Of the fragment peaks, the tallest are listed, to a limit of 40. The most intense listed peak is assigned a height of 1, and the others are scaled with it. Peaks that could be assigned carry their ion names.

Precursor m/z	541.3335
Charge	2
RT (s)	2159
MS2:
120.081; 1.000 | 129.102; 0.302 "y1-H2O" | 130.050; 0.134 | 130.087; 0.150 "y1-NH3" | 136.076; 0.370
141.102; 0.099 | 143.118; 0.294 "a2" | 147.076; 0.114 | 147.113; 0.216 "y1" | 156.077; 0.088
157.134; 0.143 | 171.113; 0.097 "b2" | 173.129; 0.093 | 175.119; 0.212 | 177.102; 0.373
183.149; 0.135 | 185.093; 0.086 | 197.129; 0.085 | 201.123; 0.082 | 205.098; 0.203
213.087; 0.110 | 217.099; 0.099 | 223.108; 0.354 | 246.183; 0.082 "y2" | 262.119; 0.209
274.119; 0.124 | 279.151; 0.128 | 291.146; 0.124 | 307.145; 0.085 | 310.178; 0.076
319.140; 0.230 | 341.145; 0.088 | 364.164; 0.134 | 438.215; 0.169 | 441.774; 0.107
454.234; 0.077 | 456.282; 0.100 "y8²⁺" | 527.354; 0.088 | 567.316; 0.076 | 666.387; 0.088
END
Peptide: AVPDQILVVK, probability 0.55
Measured neutral mass: 1080.652 Da

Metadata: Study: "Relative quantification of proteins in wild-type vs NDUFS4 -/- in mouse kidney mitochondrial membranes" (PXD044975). The sample comes from Mus musculus. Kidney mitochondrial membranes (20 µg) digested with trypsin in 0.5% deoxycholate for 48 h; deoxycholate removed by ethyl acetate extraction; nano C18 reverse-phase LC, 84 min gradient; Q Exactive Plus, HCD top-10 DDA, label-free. Conditions of this sample: material: kidney mitochondrial membranes; genotype: Ndufs4 knockout (-/-); health: Leigh syndrome model; time: age 4-5 weeks. The proteins underwent trypsin digestion. Ion dissociation was performed by HCD.